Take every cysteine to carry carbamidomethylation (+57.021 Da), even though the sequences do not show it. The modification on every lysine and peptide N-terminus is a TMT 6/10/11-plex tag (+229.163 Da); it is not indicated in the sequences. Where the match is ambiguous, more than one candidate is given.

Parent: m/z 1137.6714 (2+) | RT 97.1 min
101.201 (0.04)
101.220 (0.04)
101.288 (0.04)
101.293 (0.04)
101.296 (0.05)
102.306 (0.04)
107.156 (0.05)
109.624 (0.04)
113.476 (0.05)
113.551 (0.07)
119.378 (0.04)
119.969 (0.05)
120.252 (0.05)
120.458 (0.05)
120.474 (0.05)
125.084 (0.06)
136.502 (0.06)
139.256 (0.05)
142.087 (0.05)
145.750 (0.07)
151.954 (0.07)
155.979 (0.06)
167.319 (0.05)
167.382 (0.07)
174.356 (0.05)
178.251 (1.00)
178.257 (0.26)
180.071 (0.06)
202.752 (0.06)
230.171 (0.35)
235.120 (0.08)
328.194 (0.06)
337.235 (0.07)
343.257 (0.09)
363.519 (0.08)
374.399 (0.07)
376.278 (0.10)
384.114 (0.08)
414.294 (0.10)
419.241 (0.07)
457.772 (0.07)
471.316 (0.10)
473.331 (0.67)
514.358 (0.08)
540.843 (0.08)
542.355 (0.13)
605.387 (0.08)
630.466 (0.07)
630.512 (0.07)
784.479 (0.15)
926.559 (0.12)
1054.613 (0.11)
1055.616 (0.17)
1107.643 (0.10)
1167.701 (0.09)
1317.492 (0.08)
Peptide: IQAIEAAQLPHALTDPK [0.99]
Mods: only the fixed ones
Calculated mass: 2273.3149 Da
Precursor mass error: +5.9 ppm
Matched intensity: 36%
Protein: Lipoprotein (Dhaf_1485, B8FP12)
Position in protein: 189-205
Organism: Desulfitobacterium hafniense
Precursor neutral mass: 2273.328 Da
Fragment assignments: intact tag = 230.17; b1 = 343.26; y1 = 376.28; internal LPHA = 419.24; b2 = 471.32; y2 = 473.33; a3 = 514.36; b3 = 542.36; b5 = 784.48; b7 = 926.56; b8 = 1054.61; y8 = 1107.64; b9 = 1167.70

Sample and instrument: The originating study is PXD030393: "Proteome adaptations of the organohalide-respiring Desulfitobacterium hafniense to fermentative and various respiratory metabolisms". The sample analysed here came from Desulfitobacterium hafniense DCB-2. Sample conditions: strain: DCB-2; material: cells; extract: OFF-Gel peptide fraction; fraction: 05. Digest: trypsin. Fragmentation was carried out by HCD, with Orbitrap Fusion Lumos as the instrument.